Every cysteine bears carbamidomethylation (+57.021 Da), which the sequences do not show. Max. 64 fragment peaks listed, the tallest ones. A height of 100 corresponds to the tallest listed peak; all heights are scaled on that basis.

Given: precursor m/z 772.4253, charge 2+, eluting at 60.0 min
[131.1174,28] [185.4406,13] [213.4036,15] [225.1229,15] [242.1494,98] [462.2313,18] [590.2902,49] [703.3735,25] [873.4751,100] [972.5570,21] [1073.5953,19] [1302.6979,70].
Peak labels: y5 at 462.2313 | y7 at 590.2902 | y8 at 703.3735 | y10 at 873.4751 | y11 at 972.5570 | y12 at 1073.5953 | y15 at 1302.6979 | b2 at 242.1494 | b2-NH3 at 225.1229
Putative peptide: IQAGTTVGLLGANGSGK (90%)
Monoisotopic mass: 1542.8366 Da
Explained intensity: 88%
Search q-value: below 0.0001
Source protein: ABC transporter ATP-binding protein (PWF71_10755, A0AAJ5SHY4)

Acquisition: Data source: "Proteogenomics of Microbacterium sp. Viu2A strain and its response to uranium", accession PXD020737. Sample species: Microbacterium sp. Conditions of this sample: strain: Viu2A. The peptides come from proteins digested with trypsin. The mass spectrometer was Q Exactive HF.